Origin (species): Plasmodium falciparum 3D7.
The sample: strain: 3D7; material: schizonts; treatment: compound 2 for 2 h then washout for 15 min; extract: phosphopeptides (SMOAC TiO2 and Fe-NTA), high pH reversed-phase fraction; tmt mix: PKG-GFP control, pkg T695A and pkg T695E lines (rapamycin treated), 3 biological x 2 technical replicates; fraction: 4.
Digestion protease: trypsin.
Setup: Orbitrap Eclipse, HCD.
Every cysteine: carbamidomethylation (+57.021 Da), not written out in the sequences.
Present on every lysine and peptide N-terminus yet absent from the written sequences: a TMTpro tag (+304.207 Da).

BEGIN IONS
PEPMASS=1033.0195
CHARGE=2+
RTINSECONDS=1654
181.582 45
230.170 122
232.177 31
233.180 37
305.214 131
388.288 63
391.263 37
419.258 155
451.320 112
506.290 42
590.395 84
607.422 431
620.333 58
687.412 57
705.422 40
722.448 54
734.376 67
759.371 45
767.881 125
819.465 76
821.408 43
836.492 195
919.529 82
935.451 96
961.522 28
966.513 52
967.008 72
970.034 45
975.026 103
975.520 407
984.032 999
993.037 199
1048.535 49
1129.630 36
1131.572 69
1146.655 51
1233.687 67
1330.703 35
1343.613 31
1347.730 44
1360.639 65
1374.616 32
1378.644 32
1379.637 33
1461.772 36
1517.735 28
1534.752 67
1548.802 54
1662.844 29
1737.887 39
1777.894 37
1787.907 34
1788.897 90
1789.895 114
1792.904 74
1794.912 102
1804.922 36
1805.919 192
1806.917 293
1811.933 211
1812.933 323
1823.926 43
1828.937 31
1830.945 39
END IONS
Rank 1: NSNNSNLT(+79.97)NDRK
Assignment confidence: 99%
Modified residues: phosphorylation on T8
Chemical formula: C68[13C]14H140N23[15N]4O32P
Precursor mass error: -0.1 ppm
Taxon: Plasmodium falciparum
Residues the ladder does not order: none
Peak annotations:
intact tag: 305.214
a1: 391.263
b1: 419.258
y1: 451.320
b2: 506.290
y2-NH3: 590.395
y2: 607.422
b3: 620.333
y3-NH3: 705.422
y3: 722.448
b4: 734.376
y4-NH3: 819.465
b5: 821.408
y4: 836.492
y5-H3PO4: 919.529
b6: 935.451
precursor-H3PO4++: 984.032
b7: 1048.535
b8-H3PO4: 1131.572
y7-H3PO4: 1146.655
y8-H3PO4: 1233.687
y9-H3PO4: 1347.730
b10-H3PO4: 1360.639
y10-H3PO4: 1461.772
y11-H3PO4: 1548.802